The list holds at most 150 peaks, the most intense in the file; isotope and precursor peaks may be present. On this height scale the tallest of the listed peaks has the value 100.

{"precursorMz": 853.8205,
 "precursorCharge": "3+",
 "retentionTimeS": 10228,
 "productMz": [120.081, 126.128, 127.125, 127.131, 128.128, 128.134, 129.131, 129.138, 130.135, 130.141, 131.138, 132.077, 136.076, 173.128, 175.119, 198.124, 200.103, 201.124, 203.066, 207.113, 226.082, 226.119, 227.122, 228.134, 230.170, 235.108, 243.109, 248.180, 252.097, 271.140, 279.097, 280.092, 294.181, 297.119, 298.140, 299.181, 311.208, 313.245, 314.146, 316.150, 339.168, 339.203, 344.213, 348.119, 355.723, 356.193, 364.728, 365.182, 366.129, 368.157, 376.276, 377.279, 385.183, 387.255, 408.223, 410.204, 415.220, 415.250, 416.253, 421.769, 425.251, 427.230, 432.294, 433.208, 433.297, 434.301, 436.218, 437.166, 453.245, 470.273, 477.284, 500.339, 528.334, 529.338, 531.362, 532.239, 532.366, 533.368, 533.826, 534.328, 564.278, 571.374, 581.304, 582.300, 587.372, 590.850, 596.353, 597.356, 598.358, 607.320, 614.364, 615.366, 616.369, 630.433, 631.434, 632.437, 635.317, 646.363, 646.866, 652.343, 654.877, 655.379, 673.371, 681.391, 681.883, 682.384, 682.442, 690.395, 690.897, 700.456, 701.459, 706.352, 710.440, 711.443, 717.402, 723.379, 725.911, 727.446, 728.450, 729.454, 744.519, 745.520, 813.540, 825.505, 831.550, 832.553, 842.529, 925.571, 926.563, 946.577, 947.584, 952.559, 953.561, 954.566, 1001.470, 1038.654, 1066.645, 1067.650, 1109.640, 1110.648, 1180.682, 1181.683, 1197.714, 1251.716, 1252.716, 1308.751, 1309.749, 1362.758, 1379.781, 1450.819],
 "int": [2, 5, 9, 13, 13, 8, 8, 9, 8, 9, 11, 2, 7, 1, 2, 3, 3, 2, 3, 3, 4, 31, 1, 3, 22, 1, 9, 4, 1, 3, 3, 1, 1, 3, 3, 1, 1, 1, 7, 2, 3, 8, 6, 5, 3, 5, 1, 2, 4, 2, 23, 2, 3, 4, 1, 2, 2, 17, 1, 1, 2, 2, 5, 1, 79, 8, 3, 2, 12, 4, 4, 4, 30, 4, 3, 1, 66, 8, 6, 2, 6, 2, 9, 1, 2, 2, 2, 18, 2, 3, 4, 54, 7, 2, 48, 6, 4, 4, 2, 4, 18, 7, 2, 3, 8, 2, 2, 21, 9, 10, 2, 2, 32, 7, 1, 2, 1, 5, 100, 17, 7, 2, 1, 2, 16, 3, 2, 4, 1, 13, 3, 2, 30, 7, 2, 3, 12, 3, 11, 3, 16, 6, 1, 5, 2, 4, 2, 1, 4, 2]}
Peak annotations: 376.276 is y1+, 433.297 is y2+, 532.366 is y3+, 631.434 is y4+, 744.519 is y5+, 831.550 is y6+, 946.577 is y7+, 1109.640 is y8+, 1251.716 is y10+, 690.395 is y11++, 344.213 is b1+, 415.250 is b2+, 528.334 is b3+, 615.366 is b4+, 728.450 is b5+, 825.505 is b6+, 953.561 is b7+, 1066.645 is b8+, 1180.682 is b9+, 1308.751 is b10+, 1379.781 is b11+, 1450.819 is b12+, 813.540 is y6-H2O+, 681.391 is y11-H2O++, 681.883 is y11-NH3++, 597.356 is b4-H2O+, 710.440 is b5-H2O+, 1362.758 is b11-NH3+, 387.255 is a2+, 500.339 is a3+, 587.372 is a4+, 700.456 is a5+, 925.571 is a7+, 1038.654 is a8+, 173.128 is IS-CO internal, 198.124 is PQ-CO internal, 200.103 is QA internal, 201.124 is IS internal, 203.066 is DS internal, 207.113 is AY-CO internal, 226.119 is PQ internal, 228.134 is LN internal, 235.108 is AY internal, 243.109 is NQ internal, 271.140 is QAA internal, 279.097 is YD internal, 298.140 is DSL-H2O internal, 314.146 is NQA internal, 316.150 is DSL internal, 339.203 is LPQ internal, 348.119 is YDS-H2O internal, 356.193 is QLN internal, 366.129 is YDS internal, 385.183 is NQAA internal, 415.220 is DSLV internal, 427.230 is LNQA internal, 437.166 is AYDS internal, 453.245 is PQLN internal, 581.304 is PQLNQ internal, 652.343 is PQLNQA internal, 136.076 is imm Y, 230.170 is whole tag, 126.128 is tag reporter, 127.125 is tag reporter, 127.131 is tag reporter, 128.128 is tag reporter, 128.134 is tag reporter, 129.131 is tag reporter, 129.138 is tag reporter, 130.135 is tag reporter, 130.141 is tag reporter, 131.138 is tag reporter, 227.122 is PQ internal M+1, 377.279 is y1+ M+1, 416.253 is b2+ M+1, 434.301 is y2+ M+1, 529.338 is b3+ M+1, 533.368 is y3+ M+1, 598.358 is b4-H2O+ M+1, 616.369 is b4+ M+1, 632.437 is y4+ M+1, 682.384 is y11-NH3++ M+1, 690.897 is y11++ M+1, 701.459 is a5+ M+1, 711.443 is b5-H2O+ M+1, 729.454 is b5+ M+1, 745.520 is y5+ M+1, 832.553 is y6+ M+1, 947.584 is y7+ M+1, 954.566 is b7+ M+1, 1067.650 is b8+ M+1, 1110.648 is y8+ M+1, 1181.683 is b9+ M+1, 1252.716 is y10+ M+1, 1309.749 is b10+ M+1
Top hit: [TMT6plex]-NAISLPQLNQAAYDSLVVGK[TMT6plex]
Confidence in the match: 99%
Precursor mass error: -3.0 ppm; Matched intensity: 87%; Bond coverage: 19 of 19; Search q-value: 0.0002; Source protein: Cdc42 effector protein 1 (CDC42EP1, Q00587); Species: Homo sapiens; Neutral mass: 2558.440 Da; Stretches of unproven order: none

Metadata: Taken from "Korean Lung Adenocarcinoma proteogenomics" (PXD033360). The sample is from Homo sapiens. Conditions of this sample: material: lung tissue; clinical group: never-smoker lung adenocarcinoma without EGFR or ALK alteration; extract: tryptic peptides, high-pH reversed-phase fraction, global proteome; fraction: 13. Digestion protease: trypsin. MS instrument: Q Exactive | fragmentation: HCD.